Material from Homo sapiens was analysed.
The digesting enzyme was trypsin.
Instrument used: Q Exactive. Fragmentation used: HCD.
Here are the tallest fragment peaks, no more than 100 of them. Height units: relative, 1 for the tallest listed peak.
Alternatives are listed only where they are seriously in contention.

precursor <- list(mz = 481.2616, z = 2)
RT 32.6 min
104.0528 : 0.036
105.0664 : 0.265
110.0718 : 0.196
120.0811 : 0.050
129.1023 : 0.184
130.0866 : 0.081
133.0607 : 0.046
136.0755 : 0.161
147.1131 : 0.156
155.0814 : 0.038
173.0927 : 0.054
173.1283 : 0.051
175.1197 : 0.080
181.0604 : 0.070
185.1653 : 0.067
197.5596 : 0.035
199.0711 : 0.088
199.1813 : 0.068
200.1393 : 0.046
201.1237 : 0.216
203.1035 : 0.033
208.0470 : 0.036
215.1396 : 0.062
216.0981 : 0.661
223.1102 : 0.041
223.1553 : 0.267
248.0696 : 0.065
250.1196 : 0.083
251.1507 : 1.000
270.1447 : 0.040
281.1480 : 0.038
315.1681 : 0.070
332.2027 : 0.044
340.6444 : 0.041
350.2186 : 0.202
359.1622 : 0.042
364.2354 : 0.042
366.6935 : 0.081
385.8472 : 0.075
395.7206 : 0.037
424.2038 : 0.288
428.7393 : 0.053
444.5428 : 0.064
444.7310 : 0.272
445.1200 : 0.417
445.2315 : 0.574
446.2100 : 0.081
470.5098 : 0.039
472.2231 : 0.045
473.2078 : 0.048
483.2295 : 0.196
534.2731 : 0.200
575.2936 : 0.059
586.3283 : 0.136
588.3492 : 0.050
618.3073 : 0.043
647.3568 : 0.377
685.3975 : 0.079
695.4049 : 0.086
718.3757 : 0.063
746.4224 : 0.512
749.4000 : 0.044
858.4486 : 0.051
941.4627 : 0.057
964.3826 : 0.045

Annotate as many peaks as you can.
147.1131 (y1 +K), 534.2731 (y5), 647.3568 (y6 +L), 746.4224 (y7 +V), 216.0981 (b2 +SQ), 315.1681 (b3 +V), 129.1023 (y1-H2O), 130.0866 (y1-NH3), 199.0711 (b2-NH3)

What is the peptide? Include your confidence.
SQVLC[+57.0215]GAVK
Confidence in the match: 98%

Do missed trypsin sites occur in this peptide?
No missed sites.

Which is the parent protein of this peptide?
Complement C3 (C3, P01024), residues 1097 to 1105.

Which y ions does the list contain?
y1, y5, y6 and y7.